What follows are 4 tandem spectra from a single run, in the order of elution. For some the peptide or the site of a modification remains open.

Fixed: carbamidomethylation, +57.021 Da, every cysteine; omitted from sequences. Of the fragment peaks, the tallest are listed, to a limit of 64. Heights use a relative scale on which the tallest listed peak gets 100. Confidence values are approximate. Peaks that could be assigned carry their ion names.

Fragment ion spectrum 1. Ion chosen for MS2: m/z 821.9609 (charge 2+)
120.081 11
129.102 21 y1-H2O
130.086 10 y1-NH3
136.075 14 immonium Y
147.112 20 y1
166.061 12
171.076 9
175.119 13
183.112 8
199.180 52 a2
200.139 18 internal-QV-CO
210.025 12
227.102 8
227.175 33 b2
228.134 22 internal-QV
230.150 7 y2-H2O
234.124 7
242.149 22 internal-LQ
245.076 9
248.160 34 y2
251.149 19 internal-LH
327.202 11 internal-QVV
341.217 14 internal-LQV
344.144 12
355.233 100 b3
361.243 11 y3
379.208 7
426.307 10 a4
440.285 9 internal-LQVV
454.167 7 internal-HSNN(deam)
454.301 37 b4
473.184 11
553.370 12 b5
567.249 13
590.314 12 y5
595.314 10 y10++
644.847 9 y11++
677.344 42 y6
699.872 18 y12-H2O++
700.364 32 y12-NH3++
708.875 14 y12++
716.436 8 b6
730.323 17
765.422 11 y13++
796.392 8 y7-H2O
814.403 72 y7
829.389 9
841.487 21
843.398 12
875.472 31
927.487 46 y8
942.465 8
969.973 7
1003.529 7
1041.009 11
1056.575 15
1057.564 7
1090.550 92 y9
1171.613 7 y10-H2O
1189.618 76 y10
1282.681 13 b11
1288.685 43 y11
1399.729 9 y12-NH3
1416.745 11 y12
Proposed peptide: LLQVVYLHSNN(deam)ITK
P(correct): 80%
Next best: LLQVVYLHSN(deam)NITK, 15%
The doubt is over which residue is modified.

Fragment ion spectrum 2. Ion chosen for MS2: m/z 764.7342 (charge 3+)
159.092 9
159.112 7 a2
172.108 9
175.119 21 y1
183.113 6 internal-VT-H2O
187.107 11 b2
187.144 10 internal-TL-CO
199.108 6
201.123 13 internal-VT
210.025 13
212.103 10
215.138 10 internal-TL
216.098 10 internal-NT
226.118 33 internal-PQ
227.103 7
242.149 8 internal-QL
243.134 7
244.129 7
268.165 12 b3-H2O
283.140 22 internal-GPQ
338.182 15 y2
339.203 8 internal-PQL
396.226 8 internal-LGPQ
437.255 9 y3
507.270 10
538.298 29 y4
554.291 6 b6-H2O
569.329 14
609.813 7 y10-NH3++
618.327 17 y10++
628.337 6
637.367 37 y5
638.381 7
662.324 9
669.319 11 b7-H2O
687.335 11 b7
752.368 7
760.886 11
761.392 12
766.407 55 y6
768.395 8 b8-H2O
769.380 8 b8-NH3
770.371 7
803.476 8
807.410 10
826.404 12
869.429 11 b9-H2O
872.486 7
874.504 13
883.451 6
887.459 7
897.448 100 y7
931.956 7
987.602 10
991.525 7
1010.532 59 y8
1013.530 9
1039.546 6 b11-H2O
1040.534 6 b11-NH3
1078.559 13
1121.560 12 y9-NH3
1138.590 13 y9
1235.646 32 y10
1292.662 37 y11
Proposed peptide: VSVNTAN(deam)VTLGPQLMEVTVYR
P(correct): 85%
Next best: VSVN(deam)TANVTLGPQLMEVTVYR, 10%
The doubt is over which residue is modified.

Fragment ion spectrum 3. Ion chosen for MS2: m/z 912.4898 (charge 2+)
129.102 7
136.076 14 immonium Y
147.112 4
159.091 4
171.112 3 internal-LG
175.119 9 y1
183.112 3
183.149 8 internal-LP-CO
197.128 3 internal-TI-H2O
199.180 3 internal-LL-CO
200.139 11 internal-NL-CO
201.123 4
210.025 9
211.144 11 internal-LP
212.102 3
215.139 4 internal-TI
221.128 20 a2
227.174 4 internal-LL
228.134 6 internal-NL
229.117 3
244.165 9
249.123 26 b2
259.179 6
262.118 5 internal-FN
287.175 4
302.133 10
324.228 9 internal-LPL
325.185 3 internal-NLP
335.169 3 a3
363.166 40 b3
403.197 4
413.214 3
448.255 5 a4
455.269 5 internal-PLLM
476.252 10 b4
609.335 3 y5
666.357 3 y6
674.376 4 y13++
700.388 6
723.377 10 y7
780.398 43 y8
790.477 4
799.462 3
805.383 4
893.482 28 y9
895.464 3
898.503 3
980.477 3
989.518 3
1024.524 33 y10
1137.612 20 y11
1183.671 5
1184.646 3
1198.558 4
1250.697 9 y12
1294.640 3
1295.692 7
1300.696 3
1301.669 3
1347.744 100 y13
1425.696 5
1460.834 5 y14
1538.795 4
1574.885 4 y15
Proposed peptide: TFNLPLLMLGGGGYTIR picked at isotope +1
P(correct): 90%

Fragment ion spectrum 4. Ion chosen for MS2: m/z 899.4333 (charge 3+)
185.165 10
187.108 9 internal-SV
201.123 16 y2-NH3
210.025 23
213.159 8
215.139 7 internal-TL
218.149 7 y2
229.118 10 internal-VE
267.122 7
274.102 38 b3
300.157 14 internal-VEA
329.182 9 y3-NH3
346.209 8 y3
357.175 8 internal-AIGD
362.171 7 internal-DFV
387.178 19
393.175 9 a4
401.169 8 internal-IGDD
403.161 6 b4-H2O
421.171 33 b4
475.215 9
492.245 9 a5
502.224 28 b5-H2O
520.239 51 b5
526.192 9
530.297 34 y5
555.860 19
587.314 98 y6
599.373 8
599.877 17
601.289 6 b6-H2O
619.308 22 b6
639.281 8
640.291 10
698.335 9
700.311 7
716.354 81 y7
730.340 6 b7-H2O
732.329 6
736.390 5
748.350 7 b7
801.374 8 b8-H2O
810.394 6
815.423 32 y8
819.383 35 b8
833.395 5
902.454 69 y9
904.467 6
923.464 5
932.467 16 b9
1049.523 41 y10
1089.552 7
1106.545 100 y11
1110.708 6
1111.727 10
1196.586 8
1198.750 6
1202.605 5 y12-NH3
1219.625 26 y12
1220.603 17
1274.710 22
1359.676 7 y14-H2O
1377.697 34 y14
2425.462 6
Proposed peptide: SADFVVEAIGDDVGTLGFSVEGPSQAK picked at isotope +1
P(correct): 90%

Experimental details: Sample source (organism): Homo sapiens. Sample conditions: material: lung tissue; clinical group: adjacent non-malignant lung tissue; method: nanoLC-MS/MS, Q Exactive Plus, data-dependent, label-free. Proteins were subjected to digestion with trypsin. How were the ions fragmented? By HCD.